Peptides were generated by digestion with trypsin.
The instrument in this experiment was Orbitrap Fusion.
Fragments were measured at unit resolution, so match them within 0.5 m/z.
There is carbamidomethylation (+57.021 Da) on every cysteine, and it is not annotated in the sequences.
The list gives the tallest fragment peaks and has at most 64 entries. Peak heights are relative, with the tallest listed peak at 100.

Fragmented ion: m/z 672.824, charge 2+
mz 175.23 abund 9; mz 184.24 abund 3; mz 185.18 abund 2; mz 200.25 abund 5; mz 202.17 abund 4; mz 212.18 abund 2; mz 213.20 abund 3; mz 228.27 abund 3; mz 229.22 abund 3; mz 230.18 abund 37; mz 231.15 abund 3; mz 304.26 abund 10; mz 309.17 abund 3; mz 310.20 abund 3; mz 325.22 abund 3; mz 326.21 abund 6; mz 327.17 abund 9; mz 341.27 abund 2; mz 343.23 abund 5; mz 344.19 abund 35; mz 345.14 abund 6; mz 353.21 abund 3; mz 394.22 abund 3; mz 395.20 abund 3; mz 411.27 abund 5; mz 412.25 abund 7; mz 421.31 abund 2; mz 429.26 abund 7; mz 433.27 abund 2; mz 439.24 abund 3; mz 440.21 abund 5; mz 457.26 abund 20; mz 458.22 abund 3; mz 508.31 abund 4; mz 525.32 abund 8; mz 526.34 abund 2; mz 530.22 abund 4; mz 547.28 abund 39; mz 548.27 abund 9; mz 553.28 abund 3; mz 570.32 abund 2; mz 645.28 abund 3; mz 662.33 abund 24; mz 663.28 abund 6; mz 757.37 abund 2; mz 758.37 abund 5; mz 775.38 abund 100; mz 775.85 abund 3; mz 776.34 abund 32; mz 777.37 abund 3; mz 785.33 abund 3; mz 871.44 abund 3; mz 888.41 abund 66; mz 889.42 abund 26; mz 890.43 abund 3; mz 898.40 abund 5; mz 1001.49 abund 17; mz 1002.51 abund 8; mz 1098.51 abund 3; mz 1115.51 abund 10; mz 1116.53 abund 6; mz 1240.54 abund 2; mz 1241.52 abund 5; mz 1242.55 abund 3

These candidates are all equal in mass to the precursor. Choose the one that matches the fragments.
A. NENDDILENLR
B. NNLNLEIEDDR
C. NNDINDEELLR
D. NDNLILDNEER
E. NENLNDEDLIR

The answer is D, NDNLILDNEER. A count of matched b and y ions gives 2 for A, 5 for B, 8 for C, 13 for D and 2 for E.

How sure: very strong, 99%
Explained peaks:
- 175.23: y1
- 202.17: a2
- 212.18: b2-H2O
- 213.20: b2-NH3
- 230.18: b2
- 304.26: y2
- 326.21: b3-H2O
- 327.17: b3-NH3
- 344.19: b3
- 429.26: a4
- 433.27: y3
- 439.24: b4-H2O
- 440.21: b4-NH3
- 457.26: b4
- 458.22: b4 iso1
- 530.22: y4-NH3
- 547.28: y4
- 548.27: y4 iso1
- 553.28: b5-NH3
- 570.32: b5
- 645.28: y5-NH3
- 662.33: y5
- 663.28: y5 iso1
- 757.37: y6-H2O
- 758.37: y6-NH3
- 775.38: y6
- 871.44: y7-NH3
- 888.41: y7
- 889.42: y7 iso1
- 1001.49: y8
- 1002.51: y8 iso1
- 1098.51: y9-NH3
- 1115.51: y9
- 1116.53: y9 iso1